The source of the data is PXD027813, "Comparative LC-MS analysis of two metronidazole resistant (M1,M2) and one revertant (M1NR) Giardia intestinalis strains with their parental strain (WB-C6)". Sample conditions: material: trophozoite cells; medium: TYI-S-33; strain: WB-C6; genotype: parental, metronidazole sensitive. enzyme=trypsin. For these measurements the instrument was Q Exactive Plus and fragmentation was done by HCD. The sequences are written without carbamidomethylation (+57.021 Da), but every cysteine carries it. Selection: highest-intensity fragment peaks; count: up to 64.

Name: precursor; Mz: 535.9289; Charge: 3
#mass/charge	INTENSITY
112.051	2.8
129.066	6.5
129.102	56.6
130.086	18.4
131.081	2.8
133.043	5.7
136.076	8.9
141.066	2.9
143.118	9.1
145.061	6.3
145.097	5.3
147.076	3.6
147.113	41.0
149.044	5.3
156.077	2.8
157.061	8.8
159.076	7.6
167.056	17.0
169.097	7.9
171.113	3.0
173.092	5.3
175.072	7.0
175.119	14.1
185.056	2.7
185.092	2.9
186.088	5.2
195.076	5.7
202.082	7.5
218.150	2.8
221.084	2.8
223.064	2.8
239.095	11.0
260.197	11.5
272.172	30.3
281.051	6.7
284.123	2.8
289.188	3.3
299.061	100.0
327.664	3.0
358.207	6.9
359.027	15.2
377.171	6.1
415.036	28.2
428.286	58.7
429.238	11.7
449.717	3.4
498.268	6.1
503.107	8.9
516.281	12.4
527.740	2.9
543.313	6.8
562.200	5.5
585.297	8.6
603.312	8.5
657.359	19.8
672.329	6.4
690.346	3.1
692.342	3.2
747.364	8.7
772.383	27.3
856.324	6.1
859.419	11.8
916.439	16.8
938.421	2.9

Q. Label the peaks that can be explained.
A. 147.113 -> y1, 260.197 -> y2, 428.286 -> y4, 543.313 -> y5, 657.359 -> y6, 772.383 -> y7, 859.419 -> y8, 916.439 -> y9, 358.207 -> b4, 516.281 -> b6, 603.312 -> b7, 690.346 -> b8, 747.364 -> b9, 129.102 -> y1-H2O, 130.086 -> y1-NH3, 449.717 -> y9-H2O^2, 498.268 -> b6-H2O, 585.297 -> b7-H2O, 672.329 -> b8-H2O, 284.123 -> internal-DPA

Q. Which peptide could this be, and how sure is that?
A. KTGAASSSGSDNDPALK 99%

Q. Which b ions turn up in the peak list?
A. b4, b6, b7, b8 and b9.

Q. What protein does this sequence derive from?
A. Uncharacterized protein (GL50803_0015251, A8BP44, Giardia intestinalis), residues 170 to 186.